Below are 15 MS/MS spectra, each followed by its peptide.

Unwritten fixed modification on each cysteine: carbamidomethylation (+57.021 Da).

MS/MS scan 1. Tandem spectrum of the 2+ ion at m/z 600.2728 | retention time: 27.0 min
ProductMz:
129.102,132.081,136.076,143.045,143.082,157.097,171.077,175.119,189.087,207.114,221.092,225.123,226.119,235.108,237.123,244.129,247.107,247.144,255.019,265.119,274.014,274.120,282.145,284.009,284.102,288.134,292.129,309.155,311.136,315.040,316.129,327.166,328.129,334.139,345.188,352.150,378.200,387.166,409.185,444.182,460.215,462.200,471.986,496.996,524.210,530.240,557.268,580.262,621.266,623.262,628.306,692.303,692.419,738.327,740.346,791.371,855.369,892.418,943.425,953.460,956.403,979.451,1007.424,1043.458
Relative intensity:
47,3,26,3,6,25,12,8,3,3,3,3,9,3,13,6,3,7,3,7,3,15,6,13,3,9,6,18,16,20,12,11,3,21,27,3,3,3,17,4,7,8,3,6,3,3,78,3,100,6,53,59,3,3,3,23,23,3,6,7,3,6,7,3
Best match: GVSTYAPDM[+15.9949]SR
Match probability: 0.99
Protein's organism: Homo sapiens
Measured neutral mass: 1198.531 Da
Fragment matches: 129.102: a2, 136.076: immonium Y, 157.097: b2, 171.077: internal ST-H2O, 175.119: y1, 189.087: internal ST, 207.114: internal YA-CO, 226.119: b3-H2O, 235.108: internal YA, 237.123: internal TY-CO, 244.129: b3, 247.107: internal TY-H2O, 265.119: internal TY, 311.136: y5++, 327.166: b4-H2O, 334.139: internal STY-H2O, 345.188: y3-CH4SO, 352.150: internal STY, 409.185: y3, 460.215: y4-CH4SO, 524.210: y4, 557.268: y5-CH4SO, 621.266: y5, 628.306: y6-CH4SO, 692.303: y6, 791.371: y7-CH4SO, 855.369: y7, 892.418: y8-CH4SO, 956.403: y8, 979.451: y9-CH4SO, 1007.424: b10-H2O, 1043.458: y9

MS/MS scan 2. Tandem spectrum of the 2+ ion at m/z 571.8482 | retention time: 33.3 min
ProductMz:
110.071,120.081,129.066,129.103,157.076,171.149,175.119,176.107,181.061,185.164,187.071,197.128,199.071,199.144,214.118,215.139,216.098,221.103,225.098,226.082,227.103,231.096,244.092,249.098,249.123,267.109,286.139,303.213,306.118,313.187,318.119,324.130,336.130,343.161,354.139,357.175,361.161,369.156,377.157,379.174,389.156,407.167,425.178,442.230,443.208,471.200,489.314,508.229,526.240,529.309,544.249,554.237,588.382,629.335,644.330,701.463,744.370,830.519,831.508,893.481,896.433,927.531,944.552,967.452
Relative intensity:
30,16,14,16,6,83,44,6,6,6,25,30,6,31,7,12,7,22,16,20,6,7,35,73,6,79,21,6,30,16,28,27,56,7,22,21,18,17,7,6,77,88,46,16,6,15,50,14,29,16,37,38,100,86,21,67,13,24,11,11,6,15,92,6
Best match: VVNEIVSVKR
Match probability: 0.99
Protein's organism: Homo sapiens
Measured neutral mass: 1141.682 Da
Fragment matches: 171.149: a2, 175.119: y1, 199.144: b2, 303.213: y2, 313.187: b3, 343.161: internal VNE, 357.175: internal NEI, 442.230: b4, 489.314: y4, 588.382: y5, 701.463: y6, 927.531: y8-NH3, 944.552: y8

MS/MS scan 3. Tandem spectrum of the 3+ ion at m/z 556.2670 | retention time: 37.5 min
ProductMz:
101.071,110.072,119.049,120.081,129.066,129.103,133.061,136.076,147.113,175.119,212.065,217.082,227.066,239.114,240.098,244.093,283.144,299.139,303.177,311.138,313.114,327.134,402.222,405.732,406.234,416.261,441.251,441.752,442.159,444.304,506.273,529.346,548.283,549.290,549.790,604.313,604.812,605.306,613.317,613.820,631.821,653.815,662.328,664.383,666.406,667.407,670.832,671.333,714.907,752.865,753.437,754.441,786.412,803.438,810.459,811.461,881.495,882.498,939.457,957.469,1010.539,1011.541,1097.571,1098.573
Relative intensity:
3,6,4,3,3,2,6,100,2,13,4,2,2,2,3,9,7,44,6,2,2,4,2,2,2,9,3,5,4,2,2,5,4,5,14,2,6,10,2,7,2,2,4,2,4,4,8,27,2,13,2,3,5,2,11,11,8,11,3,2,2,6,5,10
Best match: YYN[+0.9840]QSEAGSHIIQR
Match probability: 0.95
Measured neutral mass: 1665.779 Da
Fragment matches: 101.071: immonium Q, 110.072: immonium H, 129.066: internal AG, 136.076: immonium Y, 175.119: y1, 217.082: internal SE, 244.093: internal N[+0.9840]Q, 299.139: a2, 303.177: y2, 327.134: b2, 405.732: y7++, 416.261: y3, 441.251: y8++, 442.159: b3, 529.346: y4, 549.290: y10++, 604.313: y11-H2O++, 613.317: y11++, 666.406: y5, 670.832: y12++, 753.437: y6, 810.459: y7, 881.495: y8, 1010.539: y9, 1097.571: y10

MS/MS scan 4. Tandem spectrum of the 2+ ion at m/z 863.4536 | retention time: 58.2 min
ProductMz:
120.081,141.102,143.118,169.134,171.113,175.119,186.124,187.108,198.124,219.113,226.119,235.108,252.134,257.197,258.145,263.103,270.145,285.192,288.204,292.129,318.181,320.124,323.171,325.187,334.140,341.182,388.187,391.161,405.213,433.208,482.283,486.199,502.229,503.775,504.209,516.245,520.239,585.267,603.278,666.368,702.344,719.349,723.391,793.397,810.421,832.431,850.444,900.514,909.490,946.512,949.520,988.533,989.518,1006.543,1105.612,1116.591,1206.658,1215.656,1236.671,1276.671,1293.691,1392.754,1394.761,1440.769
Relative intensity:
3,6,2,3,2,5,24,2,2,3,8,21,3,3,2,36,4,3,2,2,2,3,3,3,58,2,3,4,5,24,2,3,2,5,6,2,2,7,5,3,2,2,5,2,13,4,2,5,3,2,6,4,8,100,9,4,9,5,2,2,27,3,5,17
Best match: DFAVSTVPVSGPSHLRG
Match probability: 0.99
Protein's organism: Homo sapiens
Measured neutral mass: 1724.893 Da
Fragment matches: 120.081: immonium F, 143.118: internal AV-CO, 171.113: internal AV, 187.108: internal VS, 219.113: internal FA, 235.108: a2, 258.145: internal AVS, 263.103: b2, 318.181: internal FAV, 334.140: b3, 341.182: internal PVSG, 405.213: a4, 433.208: b4, 482.283: y4, 502.229: b5-H2O, 503.775: y10++, 520.239: b5, 603.278: b6-H2O, 666.368: y6, 702.344: b7-H2O, 723.391: y7, 793.397: y8-NH3, 810.421: y8, 909.490: y9, 988.533: y10-H2O, 989.518: y10-NH3, 1006.543: y10, 1105.612: y11, 1206.658: y12, 1276.671: y13-NH3, 1293.691: y13, 1392.754: y14

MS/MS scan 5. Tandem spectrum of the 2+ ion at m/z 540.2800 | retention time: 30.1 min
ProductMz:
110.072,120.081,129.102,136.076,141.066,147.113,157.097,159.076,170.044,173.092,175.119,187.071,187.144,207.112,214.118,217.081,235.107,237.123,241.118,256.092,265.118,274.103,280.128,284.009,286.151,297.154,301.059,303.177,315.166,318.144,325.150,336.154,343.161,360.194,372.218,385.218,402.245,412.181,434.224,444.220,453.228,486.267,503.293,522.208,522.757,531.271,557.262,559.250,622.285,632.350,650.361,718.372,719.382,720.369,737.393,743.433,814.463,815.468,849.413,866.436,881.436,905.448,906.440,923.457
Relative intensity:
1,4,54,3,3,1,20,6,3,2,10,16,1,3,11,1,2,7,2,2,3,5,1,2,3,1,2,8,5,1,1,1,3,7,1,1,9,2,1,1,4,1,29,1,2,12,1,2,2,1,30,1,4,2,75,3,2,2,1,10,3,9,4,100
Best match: GVGESFTVQR
Match probability: 0.99
Measured neutral mass: 1078.545 Da
Fragment matches: 120.081: immonium F, 129.102: a2, 157.097: b2, 159.076: internal GE-CO, 175.119: y1, 187.071: internal GE, 207.112: internal SF-CO, 214.118: b3, 217.081: internal ES, 235.107: internal SF, 256.092: internal GES-H2O, 274.103: internal GES, 286.151: y2-NH3, 303.177: y2, 315.166: a4, 318.144: internal SFT-H2O, 325.150: b4-H2O, 336.154: internal SFT, 343.161: b4, 360.194: y6-H2O++, 385.218: y3-NH3, 402.245: y3, 412.181: b5-H2O, 453.228: y8-H2O++, 486.267: y4-NH3, 503.293: y4, 531.271: p-H2O++, 559.250: b6-H2O, 632.350: y5-H2O, 650.361: y5, 719.382: y6-H2O, 720.369: y6-NH3, 737.393: y6, 849.413: y7-NH3, 866.436: y7, 923.457: y8

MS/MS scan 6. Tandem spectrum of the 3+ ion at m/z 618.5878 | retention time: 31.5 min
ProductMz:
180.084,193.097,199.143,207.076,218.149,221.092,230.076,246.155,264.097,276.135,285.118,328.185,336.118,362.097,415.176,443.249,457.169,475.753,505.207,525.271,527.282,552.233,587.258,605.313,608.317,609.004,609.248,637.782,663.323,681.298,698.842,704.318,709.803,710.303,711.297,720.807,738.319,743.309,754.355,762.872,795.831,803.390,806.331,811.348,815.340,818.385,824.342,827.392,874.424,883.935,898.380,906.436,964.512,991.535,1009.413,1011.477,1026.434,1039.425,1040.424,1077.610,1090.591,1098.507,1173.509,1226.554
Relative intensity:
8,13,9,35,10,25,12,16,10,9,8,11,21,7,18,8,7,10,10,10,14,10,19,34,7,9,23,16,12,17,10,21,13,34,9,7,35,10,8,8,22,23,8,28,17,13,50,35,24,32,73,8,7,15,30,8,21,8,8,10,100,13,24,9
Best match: [+43.0058]-YGDGGSTFQSTTGHCVH
Match probability: 0.99
Protein's organism: Homo sapiens
Measured neutral mass: 1852.742 Da
Fragment matches: 207.076: b1, 230.076: internal GDG, 264.097: b2, 276.135: internal FQ, 415.176: y3, 505.207: y9-NH3++, 552.233: y4, 587.258: y10++, 609.248: y5, 637.782: y11++, 681.298: y12++, 709.803: y13++, 710.303: y6, 738.319: y14++, 795.831: y15++, 811.348: y7, 815.340: y16-H2O++, 824.342: y16++, 898.380: y8, 1009.413: y9-NH3, 1026.434: y9, 1173.509: y10

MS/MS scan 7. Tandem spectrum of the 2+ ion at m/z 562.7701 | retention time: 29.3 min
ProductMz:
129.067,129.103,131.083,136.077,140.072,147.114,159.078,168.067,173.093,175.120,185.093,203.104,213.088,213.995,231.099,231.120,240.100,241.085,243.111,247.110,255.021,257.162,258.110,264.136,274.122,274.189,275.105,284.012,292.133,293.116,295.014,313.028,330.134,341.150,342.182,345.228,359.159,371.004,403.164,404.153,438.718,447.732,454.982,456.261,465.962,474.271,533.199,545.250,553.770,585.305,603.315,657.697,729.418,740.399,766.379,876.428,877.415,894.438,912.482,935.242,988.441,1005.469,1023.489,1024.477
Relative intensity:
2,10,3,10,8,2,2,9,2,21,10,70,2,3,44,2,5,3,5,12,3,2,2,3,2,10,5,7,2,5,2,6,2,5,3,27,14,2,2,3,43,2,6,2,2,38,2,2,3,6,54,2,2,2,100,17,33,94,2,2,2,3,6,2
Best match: TEQYEEAVR
Match probability: 0.99
Protein's organism: Homo sapiens
Measured neutral mass: 1123.526 Da
Fragment matches: 136.077: immonium Y, 175.120: y1, 203.104: a2, 213.088: b2-H2O, 231.099: b2, 240.100: internal EQ-H2O, 257.162: y2-NH3, 258.110: internal EQ, 264.136: internal QY-CO, 274.189: y2, 275.105: internal YE-H2O, 292.133: internal QY, 293.116: internal YE, 330.134: internal EEA, 341.150: b3-H2O, 345.228: y3, 359.159: b3, 438.718: y7-H2O++, 456.261: y4-H2O, 474.271: y4, 553.770: p-H2O++, 585.305: y5-H2O, 603.315: y5, 766.379: y6, 876.428: y7-H2O, 877.415: y7-NH3, 894.438: y7, 1005.469: y8-H2O, 1023.489: y8

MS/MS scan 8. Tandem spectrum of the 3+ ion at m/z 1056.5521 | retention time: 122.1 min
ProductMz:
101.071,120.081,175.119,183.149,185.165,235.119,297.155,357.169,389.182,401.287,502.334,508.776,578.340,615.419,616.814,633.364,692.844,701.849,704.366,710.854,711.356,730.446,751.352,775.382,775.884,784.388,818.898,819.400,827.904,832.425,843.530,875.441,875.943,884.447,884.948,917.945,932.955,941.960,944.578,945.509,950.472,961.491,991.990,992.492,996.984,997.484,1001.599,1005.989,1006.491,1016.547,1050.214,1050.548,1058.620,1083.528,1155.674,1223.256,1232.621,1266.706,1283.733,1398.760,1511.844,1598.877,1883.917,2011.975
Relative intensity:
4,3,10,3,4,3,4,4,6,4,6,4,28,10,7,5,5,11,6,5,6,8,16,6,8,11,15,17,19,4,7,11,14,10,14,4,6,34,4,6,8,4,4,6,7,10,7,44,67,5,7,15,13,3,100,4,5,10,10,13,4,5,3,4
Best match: [+42.0106]-CRPLHQLATDSTFSLDQPGGTLDLTLIR
Match probability: 0.90
Protein's organism: Homo sapiens
Measured neutral mass: 3166.634 Da
Fragment matches: 101.071: immonium Q, 120.081: immonium F, 175.119: y1, 401.287: y3, 502.334: y4, 578.340: y11++, 615.419: y5, 633.364: y12-H2O++, 730.446: y6, 843.530: y7, 944.578: y8, 1001.599: y9, 1050.548: p-H2O+++, 1058.620: y10, 1155.674: y11, 1266.706: y12-NH3, 1283.733: y12, 1398.760: y13, 1511.844: y14, 1598.877: y15

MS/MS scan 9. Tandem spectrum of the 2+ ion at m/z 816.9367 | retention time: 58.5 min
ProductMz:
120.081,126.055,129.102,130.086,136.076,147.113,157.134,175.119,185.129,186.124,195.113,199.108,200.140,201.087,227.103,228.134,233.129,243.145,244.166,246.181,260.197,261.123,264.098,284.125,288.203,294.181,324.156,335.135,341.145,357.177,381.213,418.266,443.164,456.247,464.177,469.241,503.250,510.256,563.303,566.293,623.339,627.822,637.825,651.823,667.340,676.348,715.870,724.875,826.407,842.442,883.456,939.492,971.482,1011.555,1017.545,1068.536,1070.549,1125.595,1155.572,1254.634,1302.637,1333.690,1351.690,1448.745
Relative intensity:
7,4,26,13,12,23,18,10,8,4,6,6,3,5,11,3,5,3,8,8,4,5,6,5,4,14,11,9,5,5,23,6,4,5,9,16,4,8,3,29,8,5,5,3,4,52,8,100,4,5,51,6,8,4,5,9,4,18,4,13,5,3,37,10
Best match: ALPPEGGKPYLESFK
Match probability: 0.99
Protein's organism: Homo sapiens
Measured neutral mass: 1631.859 Da
Fragment matches: 120.081: immonium F, 129.102: y1-H2O, 130.086: y1-NH3, 136.076: immonium Y, 147.113: y1, 157.134: a2, 185.129: b2, 186.124: internal GK, 195.113: internal PP, 199.108: internal PE-CO, 227.103: internal PE, 233.129: internal PY-CO, 243.145: internal GGK, 261.123: internal PY, 284.125: internal PEG, 294.181: y2, 324.156: internal PPE, 341.145: internal PEGG, 381.213: y3, 469.241: internal PEGGK, 503.250: internal PYLE, 510.256: y4, 563.303: y10++, 566.293: internal PPEGGK, 623.339: y5, 627.822: y11++, 667.340: y12-H2O++, 676.348: y12++, 715.870: y13-H2O++, 724.875: y13++, 883.456: y7, 1011.555: y8, 1125.595: y10, 1254.634: y11, 1333.690: y12-H2O, 1351.690: y12, 1448.745: y13

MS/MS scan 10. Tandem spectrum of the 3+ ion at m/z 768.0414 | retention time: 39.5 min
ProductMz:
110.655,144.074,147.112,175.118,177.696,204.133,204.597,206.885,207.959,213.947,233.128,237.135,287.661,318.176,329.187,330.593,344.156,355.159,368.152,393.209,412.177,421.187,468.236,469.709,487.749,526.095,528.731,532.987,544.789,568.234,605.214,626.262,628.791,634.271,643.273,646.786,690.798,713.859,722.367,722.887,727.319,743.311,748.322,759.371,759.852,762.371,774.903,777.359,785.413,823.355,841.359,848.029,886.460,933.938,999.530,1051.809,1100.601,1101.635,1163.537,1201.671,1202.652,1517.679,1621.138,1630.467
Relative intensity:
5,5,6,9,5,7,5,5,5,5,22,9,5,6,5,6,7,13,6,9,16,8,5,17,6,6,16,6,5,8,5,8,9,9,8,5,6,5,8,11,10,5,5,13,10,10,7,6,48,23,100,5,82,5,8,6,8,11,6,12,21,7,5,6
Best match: HVNM[+15.9949]AGTNPYTTITPQEINGK
Match probability: 0.99
Protein's organism: Homo sapiens
Measured neutral mass: 2301.102 Da
Fragment matches: 147.112: y1, 204.133: y2, 237.135: b2, 318.176: y3, 344.156: internal AGTN, 355.159: b7-H2O++, 393.209: y7++, 412.177: b8-H2O++, 421.187: b8++, 469.709: b9++, 626.262: b6, 643.273: b12-H2O++, 722.367: y13-H2O++, 727.319: b7, 759.371: b14++, 762.371: p-NH3+++, 777.359: b8-CH4SO, 785.413: y7, 823.355: b8-H2O, 841.359: b8, 886.460: y8, 999.530: y9, 1100.601: y10, 1517.679: b14

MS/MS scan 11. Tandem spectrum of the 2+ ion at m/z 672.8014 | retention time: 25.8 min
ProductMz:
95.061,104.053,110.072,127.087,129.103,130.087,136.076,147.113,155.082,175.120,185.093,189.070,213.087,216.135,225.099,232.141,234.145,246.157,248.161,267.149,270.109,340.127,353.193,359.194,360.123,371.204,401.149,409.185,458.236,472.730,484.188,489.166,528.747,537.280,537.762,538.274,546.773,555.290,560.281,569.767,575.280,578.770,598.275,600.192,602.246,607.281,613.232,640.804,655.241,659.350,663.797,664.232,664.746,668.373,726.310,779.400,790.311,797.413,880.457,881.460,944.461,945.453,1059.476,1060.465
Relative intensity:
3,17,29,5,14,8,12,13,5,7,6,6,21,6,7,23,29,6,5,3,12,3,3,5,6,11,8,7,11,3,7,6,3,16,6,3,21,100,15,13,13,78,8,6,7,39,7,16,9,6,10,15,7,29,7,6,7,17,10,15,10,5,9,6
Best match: MGPDM[+15.9949]ELPSHSK
Match probability: 0.99
Protein's organism: Homo sapiens
Measured neutral mass: 1343.588 Da
Fragment matches: 104.053: immonium M, 110.072: immonium H, 127.087: internal GP-CO, 129.103: y1-H2O, 130.087: y1-NH3, 147.113: y1, 155.082: internal GP, 185.093: internal PS, 189.070: b2, 213.087: internal PD, 216.135: y2-H2O, 225.099: internal SH, 234.145: y2, 270.109: internal GPD, 353.193: y3-H2O, 360.123: internal PDM[+15.9949], 371.204: y3, 401.149: b4, 409.185: internal PSHS, 458.236: y4, 472.730: y8++, 484.188: b5-CH4SO, 489.166: internal PDM[+15.9949]E, 537.280: y5-H2O, 546.773: y10-CH4SO++, 555.290: y5, 569.767: y10-H2O++, 575.280: y11-CH4SO++, 578.770: y10++, 598.275: y11-H2O++, 602.246: internal PDM[+15.9949]EL, 607.281: y11++, 613.232: b6-CH4SO, 640.804: p-CH4SO++, 663.797: p-H2O++, 668.373: y6, 726.310: b7-CH4SO, 779.400: y7-H2O, 790.311: b7, 797.413: y7, 880.457: y8-CH4SO, 1059.476: y9

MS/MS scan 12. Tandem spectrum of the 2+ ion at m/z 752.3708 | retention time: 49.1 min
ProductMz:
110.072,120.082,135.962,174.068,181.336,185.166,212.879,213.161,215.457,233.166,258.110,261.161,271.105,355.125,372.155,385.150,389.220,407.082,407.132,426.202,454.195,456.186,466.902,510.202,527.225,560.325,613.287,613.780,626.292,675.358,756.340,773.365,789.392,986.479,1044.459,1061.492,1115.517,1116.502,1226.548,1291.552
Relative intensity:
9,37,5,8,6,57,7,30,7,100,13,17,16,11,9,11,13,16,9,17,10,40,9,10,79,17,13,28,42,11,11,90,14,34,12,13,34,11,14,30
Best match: FIQENVFVAANHN[+0.9840]
Match probability: 0.95
Protein's organism: Homo sapiens
Measured neutral mass: 1502.727 Da
Fragment matches: 110.072: immonium H, 120.082: immonium F, 233.166: a2, 258.110: internal QE, 261.161: b2, 271.105: y2, 372.155: internal QEN, 385.150: y3, 389.220: b3, 456.186: y4, 510.202: y5-NH3, 527.225: y5, 613.287: y11-H2O++, 613.780: y11-NH3++, 626.292: y6, 756.340: y7-NH3, 773.365: y7, 986.479: y9, 1115.517: y10, 1226.548: y11-NH3

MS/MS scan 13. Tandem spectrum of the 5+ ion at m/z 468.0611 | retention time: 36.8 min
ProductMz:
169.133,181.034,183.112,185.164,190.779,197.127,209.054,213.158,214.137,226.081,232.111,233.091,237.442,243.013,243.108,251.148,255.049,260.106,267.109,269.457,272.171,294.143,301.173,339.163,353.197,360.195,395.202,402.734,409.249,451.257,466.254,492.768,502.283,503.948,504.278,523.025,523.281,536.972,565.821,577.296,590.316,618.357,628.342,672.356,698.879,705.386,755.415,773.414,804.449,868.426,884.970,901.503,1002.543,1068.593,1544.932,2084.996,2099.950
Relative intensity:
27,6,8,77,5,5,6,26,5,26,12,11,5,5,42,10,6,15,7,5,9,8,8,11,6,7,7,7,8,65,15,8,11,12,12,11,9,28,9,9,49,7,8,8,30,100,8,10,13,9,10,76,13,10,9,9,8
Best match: VLNQLCVLHEKTPVSDRVTK
Match probability: 0.99
Protein's organism: Homo sapiens
Measured neutral mass: 2335.269 Da
Fragment matches: 169.133: internal PV-CO, 185.164: a2, 197.127: internal PV, 213.158: b2, 232.111: internal CV-CO, 243.108: internal NQ, 251.148: internal LH, 260.106: internal CV, 267.109: internal HE, 301.173: y8+++, 353.197: y6++, 395.202: internal HEK, 402.734: y7++, 451.257: y8++, 466.254: y12+++, 492.768: y9-H2O++, 503.948: y13+++, 504.278: y13+++ isotope, 536.972: y14+++, 565.821: y10++, 590.316: y15+++, 618.357: y5, 698.879: y12++, 705.386: y6, 755.415: y13++, 804.449: y7, 884.970: y15++, 901.503: y8, 1002.543: y9

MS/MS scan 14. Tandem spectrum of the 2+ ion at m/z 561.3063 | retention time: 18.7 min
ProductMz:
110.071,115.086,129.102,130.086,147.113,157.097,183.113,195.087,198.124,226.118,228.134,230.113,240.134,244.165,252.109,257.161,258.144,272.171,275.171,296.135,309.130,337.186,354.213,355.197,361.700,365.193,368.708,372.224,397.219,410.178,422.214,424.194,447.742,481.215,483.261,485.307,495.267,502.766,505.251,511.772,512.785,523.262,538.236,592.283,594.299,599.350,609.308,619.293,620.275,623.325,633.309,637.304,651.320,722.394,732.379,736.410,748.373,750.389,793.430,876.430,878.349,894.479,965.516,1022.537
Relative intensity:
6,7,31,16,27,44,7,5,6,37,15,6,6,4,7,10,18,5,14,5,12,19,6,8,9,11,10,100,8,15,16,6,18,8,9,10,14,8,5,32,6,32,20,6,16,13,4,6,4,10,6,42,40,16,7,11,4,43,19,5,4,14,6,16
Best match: VGATGHNIPQK
Match probability: 0.99
Protein's organism: Homo sapiens
Measured neutral mass: 1120.598 Da
Fragment matches: 110.071: immonium H, 129.102: a2, 130.086: y1-NH3, 147.113: y1, 157.097: b2, 195.087: internal GH, 198.124: internal PQ-CO, 226.118: internal PQ, 228.134: b3, 230.113: internal GAT, 252.109: internal HN, 257.161: y2-H2O, 258.144: y2-NH3, 275.171: y2, 296.135: internal TGH, 309.130: internal GHN, 354.213: y3-H2O, 355.197: y3-NH3, 365.193: internal HNI, 368.708: y6++, 372.224: y3, 397.219: y7++, 410.178: internal TGHN, 422.214: internal GHNI, 447.742: y8++, 483.261: y9++, 485.307: y4, 495.267: a6, 502.766: y10-H2O++, 505.251: b6-H2O, 511.772: y10++, 523.262: b6, 599.350: y5, 609.308: a7, 619.293: b7-H2O, 620.275: b7-NH3, 637.304: b7, 722.394: a8, 732.379: b8-H2O, 736.410: y6, 750.389: b8, 793.430: y7, 894.479: y8, 965.516: y9, 1022.537: y10

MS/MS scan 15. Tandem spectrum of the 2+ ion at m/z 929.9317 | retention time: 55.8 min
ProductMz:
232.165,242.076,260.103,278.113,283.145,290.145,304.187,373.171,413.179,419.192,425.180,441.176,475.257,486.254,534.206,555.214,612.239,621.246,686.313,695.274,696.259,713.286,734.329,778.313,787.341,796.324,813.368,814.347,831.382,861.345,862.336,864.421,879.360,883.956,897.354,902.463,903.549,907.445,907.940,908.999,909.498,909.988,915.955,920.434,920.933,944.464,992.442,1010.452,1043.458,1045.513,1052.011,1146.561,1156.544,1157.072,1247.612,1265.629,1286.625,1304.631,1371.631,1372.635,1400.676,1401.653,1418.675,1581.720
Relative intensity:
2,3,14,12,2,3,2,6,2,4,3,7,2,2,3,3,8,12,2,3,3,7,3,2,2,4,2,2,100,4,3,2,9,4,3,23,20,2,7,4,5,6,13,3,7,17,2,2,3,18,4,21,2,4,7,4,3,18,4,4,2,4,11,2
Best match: [+43.0058]-SFYNGTTTLPISDEDR
Match probability: 0.90
Protein's organism: Homo sapiens
Measured neutral mass: 1857.849 Da
Fragment matches: 260.103: b2-H2O, 278.113: b2, 290.145: y2, 413.179: a3, 419.192: y3, 425.180: internal FYN, 441.176: b3, 555.214: b4, 612.239: b5, 621.246: y5, 695.274: b6-H2O, 696.259: b6-NH3, 713.286: b6, 734.329: y6, 796.324: b7-H2O, 813.368: y7-H2O, 831.382: y7, 944.464: y8, 1010.452: b9-H2O, 1045.513: y9, 1146.561: y10, 1247.612: y11, 1286.625: y12-H2O, 1304.631: y12, 1401.653: y13-NH3, 1418.675: y13

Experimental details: Sample species: Homo sapiens. The peptide ions were fragmented by HCD.